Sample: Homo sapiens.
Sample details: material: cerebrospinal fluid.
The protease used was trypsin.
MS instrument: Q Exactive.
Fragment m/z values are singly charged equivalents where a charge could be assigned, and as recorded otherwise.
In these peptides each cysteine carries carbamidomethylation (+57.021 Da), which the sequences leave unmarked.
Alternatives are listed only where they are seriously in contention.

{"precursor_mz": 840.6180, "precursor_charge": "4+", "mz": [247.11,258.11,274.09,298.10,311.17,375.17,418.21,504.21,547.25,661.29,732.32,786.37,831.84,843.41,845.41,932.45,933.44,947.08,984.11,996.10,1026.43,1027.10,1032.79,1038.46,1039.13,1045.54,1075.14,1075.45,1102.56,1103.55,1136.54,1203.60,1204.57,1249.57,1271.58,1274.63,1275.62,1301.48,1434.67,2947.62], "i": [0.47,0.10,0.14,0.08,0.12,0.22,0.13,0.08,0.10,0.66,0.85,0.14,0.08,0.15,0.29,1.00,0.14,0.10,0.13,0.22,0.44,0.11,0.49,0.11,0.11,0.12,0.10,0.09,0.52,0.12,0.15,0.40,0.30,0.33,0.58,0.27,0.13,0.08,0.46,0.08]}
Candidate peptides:
  M(+15.99)VQEQCCHSQLEELHCATGISLANEQDR | 99%
PTMs: oxidation on M1
Formula: C133H215N43O51S4
Calculated mass: 3358.4435 Da
Share of listed intensity explained: 63%
Bond coverage: 16 of 27
Organism: Homo sapiens
Measured neutral mass: 3358.443 Da
Residues the ladder does not order: M1-V2, Q5-C7, H8-L14, Q26-R28
Marked peaks:
932.45	y8
732.32	y6
661.29	y5
1102.56	y10
247.11	b2
1434.67	y13
1203.60	y11
1204.57	y21^2
845.41	y7
1274.63	y12
375.17	b3
786.37	y14^2
418.21	y3
311.17	b3-CH4SO
1045.54	y9
1038.46	y26^3
258.11	internal QE
547.25	y4
504.21	b4
298.10	internal CH